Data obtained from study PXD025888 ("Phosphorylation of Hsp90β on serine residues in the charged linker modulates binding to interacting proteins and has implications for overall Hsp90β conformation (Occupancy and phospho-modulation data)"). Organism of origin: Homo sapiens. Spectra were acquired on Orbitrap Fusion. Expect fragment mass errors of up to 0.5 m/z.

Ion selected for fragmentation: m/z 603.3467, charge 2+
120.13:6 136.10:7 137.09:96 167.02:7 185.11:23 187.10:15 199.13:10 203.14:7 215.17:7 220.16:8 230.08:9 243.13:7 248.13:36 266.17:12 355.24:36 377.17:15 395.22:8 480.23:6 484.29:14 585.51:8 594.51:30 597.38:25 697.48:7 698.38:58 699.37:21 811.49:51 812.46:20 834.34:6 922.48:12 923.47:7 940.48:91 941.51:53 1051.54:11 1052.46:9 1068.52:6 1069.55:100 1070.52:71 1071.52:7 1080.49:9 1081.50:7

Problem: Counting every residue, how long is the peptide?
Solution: Residue count: 10.

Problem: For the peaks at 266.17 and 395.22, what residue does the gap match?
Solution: Gap: 129.05 | Match: glutamate (E) | Residue mass: 129.04

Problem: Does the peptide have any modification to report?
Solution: Modified: yes (a heavy SILAC label on K1 and a heavy SILAC label on R10).

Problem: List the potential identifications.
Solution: K(+8)EELTLEGIR(+10)
Confidence in the match: confident

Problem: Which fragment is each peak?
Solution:
- 1069.55: y9
- 940.48: y8
- 1070.52: y9 isotope
- 698.38: y6
- 941.51: y8 isotope
- 811.49: y7
- 248.13: b2-H2O
- 355.24: y3
- 594.51: parent-H2O^2
- 597.38: y5
- 185.11: y1
- 699.37: y6 isotope
- 812.46: y7 isotope
- 377.17: b3-H2O
- 484.29: y4
- 922.48: y8-H2O
- 266.17: b2
- 1051.54: y9-H2O
- 1052.46: y9-H2O isotope
- 395.22: b3
- 167.02: y1-H2O
- 480.23: a4
- 834.34: b7-NH3

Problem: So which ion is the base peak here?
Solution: The signal at m/z 1069.55 is annotated y9: the last 9 residues (EELTLEGIR), charge 1+.

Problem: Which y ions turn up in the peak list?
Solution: y1, y3, y4, y5, y6, y7, y8 and y9.

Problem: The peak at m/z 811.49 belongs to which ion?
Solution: Ion y7 is the peak at m/z 811.49: the last 7 residues (LTLEGIR), charge 1+.

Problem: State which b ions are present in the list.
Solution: b2 and b3.